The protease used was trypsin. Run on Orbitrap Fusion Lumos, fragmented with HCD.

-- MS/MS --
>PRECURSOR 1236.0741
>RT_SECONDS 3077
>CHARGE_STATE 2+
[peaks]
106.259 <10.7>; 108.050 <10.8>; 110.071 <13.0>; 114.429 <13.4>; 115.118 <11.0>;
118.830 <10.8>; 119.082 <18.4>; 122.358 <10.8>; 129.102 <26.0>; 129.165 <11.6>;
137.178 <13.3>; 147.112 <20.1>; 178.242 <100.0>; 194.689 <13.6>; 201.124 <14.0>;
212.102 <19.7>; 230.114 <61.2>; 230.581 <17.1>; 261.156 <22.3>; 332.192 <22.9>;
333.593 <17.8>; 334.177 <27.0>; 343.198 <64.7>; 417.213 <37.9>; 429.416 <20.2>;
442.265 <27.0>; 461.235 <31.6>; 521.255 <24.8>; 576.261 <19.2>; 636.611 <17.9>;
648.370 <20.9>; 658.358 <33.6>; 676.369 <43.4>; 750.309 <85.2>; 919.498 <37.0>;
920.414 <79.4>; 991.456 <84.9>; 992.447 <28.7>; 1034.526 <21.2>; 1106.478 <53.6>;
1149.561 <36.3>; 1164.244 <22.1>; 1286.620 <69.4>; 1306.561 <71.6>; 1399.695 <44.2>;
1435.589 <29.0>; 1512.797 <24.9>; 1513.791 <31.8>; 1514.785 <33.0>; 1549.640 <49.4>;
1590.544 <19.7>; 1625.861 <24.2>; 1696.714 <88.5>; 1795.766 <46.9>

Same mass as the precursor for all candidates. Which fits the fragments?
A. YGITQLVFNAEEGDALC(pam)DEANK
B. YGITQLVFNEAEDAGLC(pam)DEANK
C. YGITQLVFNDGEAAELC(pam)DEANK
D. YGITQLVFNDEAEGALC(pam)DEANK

B; YGITQLVFNEAEDAGLC(pam)DEANK.

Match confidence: 90%
Peak annotations: 129.102: y1-H2O, 147.112: y1, 212.102: int. TQ-H2O, 230.114: int. TQ, 261.156: y2, 332.192: y3, 334.177: b3, 343.198: int. ITQ, 417.213: b4-H2O, 442.265: int. TQLV, 461.235: y4, 576.261: y5, 648.370: a6, 658.358: b6-H2O, 676.369: b6, 750.309: y6, 920.414: y8, 991.456: y9, 1106.478: y10, 1306.561: y12, 1435.589: y13, 1549.640: y14, 1696.714: y15, 1795.766: y16